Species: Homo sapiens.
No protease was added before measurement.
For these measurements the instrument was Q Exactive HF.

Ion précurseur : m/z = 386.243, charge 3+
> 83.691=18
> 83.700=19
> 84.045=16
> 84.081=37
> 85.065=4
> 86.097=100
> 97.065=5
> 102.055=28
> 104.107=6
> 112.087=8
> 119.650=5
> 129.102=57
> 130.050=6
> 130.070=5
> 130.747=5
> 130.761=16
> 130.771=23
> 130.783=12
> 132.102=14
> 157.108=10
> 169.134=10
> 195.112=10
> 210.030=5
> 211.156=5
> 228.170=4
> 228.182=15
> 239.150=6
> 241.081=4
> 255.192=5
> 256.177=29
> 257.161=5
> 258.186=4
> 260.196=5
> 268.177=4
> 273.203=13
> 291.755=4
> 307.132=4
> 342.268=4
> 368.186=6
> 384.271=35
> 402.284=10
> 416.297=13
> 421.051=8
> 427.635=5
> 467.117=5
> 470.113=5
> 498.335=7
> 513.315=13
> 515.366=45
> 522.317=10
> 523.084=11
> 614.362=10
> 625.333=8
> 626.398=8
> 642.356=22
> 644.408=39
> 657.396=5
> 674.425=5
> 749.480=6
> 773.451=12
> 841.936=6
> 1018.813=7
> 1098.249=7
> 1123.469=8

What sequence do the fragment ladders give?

With m/z 386.243 and charge 3+, the precursor has a neutral mass of 1155.707 Da.

From a start of water plus a proton (19.018), the y ions read from the C-terminal end:
y1 132.102: +113.084 = L/I
y2 260.196: +128.094 = K
y3 416.297: +156.101 = R
y4 515.366: +99.069 = V
y5 644.408: +129.042 = E
y6 773.451: +129.043 = E
Subtract the last y ion from the whole peptide (MH+): 383.26 = an unresolved gap

The b series goes from the N-terminus, and its starting value is a proton (1.007):
b2 256.177: +255.170 = maybe R + V; order not shown
b3 384.271: +128.094 = K
b4 513.315: +129.044 = E
b5 642.356: +129.041 = E

From these steps alone: {255.170}KEEVRKL. Any L could be I.

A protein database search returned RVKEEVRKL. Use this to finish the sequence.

RV accounts for the 255.170 gap (calc. 255.170).
Whole peptide: calculated 1155.709 Da, measured 1155.707.

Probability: 0.99
Labelled peaks: Imm-L/I at 86.097, y4 at 515.366, y5 at 644.408, Imm-K-17 at 84.081, b3 at 384.271, b2 at 256.177, Imm-E at 102.055, b5 at 642.356, Imm-E-18 at 84.045, a2 at 228.182, y1 at 132.102, b4 at 513.315, y3 at 416.297, y6 at 773.451, a5 at 614.362, y5-18 at 626.398, Imm-R-17 at 112.087, b5-17 at 625.333, y4-17 at 498.335, b2-17 at 239.150, y2 at 260.196, b4^2 at 257.161, y4^2 at 258.186, int VK at 228.170